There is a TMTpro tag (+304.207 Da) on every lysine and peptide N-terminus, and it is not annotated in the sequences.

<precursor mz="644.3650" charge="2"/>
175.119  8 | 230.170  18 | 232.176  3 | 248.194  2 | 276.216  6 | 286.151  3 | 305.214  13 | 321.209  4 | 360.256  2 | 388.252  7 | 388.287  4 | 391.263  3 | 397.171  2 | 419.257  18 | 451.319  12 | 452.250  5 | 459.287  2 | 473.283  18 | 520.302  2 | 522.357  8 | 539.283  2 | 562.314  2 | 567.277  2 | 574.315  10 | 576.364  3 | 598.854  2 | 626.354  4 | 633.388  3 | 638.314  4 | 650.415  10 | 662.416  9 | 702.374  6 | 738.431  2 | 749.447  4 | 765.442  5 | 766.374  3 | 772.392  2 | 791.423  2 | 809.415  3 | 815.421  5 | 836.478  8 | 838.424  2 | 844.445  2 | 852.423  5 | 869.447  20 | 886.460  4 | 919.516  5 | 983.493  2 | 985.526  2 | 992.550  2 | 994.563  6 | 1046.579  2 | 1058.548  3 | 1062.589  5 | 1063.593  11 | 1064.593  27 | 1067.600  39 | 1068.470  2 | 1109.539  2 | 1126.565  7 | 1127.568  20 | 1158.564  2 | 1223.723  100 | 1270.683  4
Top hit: M(+15.99)SSPGGK - 90%
Modifications: oxidation on M1 | Theoretical neutral mass: 1286.7150 Da | Matched intensity: 11% | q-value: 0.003 | Neutral mass: 1286.715 Da | Order taken from the database: P4-G6
Peaks accounted for:
ion	m/z
y1	451.319
y4	662.416
y5	749.447
y6	836.478
b1	452.250
b2	539.283
b3-CH4SO	562.314
whole tag	305.214

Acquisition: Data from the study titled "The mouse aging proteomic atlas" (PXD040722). Sampled organism(s): Mus musculus. The sample: strain: C57BL/6J; genotype: wild type; mixed in run: ages 6, 15, 24 and 30 months. The sample was digested using trypsin. The mass spectrometer was Orbitrap Fusion Lumos.